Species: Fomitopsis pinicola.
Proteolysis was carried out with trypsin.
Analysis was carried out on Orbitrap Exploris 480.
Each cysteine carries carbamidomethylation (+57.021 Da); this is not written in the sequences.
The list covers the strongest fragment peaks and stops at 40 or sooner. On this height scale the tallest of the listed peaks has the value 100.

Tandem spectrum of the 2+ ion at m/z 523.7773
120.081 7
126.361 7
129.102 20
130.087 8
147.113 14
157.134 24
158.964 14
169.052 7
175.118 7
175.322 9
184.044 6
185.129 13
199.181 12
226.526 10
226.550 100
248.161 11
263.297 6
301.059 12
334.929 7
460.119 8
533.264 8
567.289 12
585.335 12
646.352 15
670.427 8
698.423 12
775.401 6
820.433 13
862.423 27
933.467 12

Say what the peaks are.
157.134 -> a(2)+, 175.118 -> y(1)+, 185.129 -> b(2)+, 533.264 -> y(4)+, 646.352 -> y(5)+, 775.401 -> y(6)+, 862.423 -> y(7)+, 933.467 -> y(8)+

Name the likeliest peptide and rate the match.
LASELETQR
Probability: 99%

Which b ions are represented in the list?
b2.